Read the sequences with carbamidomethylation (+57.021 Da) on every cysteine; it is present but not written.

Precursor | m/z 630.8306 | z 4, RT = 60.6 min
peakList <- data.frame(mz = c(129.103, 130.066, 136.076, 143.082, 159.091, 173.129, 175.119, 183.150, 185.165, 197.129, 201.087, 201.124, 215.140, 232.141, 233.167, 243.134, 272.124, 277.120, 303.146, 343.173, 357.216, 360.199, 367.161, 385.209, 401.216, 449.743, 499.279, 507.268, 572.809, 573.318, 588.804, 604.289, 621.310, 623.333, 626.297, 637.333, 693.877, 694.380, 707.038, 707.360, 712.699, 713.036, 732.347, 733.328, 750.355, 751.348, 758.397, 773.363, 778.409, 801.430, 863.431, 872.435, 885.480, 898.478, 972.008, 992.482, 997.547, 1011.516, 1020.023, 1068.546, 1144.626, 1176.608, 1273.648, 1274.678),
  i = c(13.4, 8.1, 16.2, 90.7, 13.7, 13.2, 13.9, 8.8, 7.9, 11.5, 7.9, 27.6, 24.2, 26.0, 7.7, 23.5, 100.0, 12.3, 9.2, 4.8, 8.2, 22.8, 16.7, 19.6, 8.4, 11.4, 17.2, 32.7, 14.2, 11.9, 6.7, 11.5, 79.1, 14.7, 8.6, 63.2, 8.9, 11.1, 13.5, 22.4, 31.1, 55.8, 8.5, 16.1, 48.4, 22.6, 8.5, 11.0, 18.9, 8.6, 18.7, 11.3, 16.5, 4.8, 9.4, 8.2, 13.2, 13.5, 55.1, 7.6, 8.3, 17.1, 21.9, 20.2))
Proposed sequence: AAELPPGN(+0.98)YRLVVFELENFQGR, 0.95
Precursor mass error: +4.9 ppm | Bond coverage: 12 of 21 | Precursor neutral mass: 2519.293 Da
Peak labels: {"imm Y": 136.076, "b2": 143.082, "y1": 175.119, "internal AE": 201.087, "internal EL-CO": 215.140, "y2": 232.141, "internal EL": 243.134, "b3": 272.124, "internal FE": 277.120, "y3-NH3": 343.173, "a4": 357.216, "y3": 360.199, "internal PPGN(+0.98)": 367.161, "b4": 385.209, "y4": 507.268, "y5-NH3": 604.289, "y5": 621.310, "y18+++": 712.699, "y18+++ iso1": 713.036, "y6-H2O": 732.347, "y6-NH3": 733.328, "y6": 750.355, "y7": 863.431, "y8": 992.482, "y17-NH3++": 1011.516, "y17++": 1020.023, "y18++": 1068.546}

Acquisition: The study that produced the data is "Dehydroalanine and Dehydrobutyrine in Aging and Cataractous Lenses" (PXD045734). Sampled organism(s): Homo sapiens. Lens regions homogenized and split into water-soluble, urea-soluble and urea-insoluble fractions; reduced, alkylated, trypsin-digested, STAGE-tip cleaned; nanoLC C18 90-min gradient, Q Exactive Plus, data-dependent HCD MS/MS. Sample details: material: lens fiber cells; extract: urea-insoluble fraction; lens region: outer nucleus. Cleavage enzyme: trypsin. The data were collected using HCD fragmentation.